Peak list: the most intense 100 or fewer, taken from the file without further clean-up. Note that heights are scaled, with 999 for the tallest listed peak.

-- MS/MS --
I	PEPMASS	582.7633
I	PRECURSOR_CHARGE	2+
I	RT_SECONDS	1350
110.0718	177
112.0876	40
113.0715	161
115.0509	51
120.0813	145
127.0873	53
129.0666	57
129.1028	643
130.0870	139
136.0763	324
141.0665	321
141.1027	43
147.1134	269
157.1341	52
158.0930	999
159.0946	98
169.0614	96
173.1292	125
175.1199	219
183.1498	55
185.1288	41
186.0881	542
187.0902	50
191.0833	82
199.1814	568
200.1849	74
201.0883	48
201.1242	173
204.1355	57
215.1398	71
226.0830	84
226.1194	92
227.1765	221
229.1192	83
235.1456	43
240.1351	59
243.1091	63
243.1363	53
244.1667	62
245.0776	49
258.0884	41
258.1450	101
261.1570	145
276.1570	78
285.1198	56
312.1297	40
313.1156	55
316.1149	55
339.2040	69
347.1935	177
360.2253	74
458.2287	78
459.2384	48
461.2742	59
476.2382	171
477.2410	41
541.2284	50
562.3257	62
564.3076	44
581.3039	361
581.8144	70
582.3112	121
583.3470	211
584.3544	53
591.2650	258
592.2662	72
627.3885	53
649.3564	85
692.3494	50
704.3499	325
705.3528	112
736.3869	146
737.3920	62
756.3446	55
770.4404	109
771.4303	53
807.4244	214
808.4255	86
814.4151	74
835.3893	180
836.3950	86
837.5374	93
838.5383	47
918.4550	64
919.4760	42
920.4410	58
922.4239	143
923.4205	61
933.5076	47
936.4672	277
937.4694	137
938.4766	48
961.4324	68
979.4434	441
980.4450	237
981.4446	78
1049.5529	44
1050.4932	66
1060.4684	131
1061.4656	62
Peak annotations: 129.1028: y1-H2O, 130.0870: y1-NH3, 147.1134: y1, 158.0930: a2, 159.0946: a2 13C, 169.0614: b2-NH3, 186.0881: b2, 187.0902: b2 13C, 226.0830: b3-NH3, 243.1091: b3, 258.1450: y2-H2O, 276.1570: y2, 312.1297: b4-H2O, 313.1156: b4-NH3, 316.1149: internal-DEA, 347.1935: y3, 458.2287: y4-H2O, 476.2382: y4, 477.2410: y4 13C, 591.2650: y5, 592.2662: y5 13C, 704.3499: y6, 705.3528: y6 13C, 835.3893: y7, 836.3950: y7 13C, 922.4239: y8, 923.4205: y8 13C, 961.4324: y9-H2O, 979.4434: y9, 980.4450: y9 13C, 981.4446: y9 13C2
Proposed peptides:
* NAGSMLDEAEK 99%
Mods: none
Chemical formula: C46H77N13O20S
Calculated mass: 1163.5129 Da
Precursor mass error: -0.7 ppm
Intensity explained: 45%
Cleavages seen: 9 of 10
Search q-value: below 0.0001
Neutral mass: 1163.512 Da

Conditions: Protease used: trypsin. Dissociation method: HCD.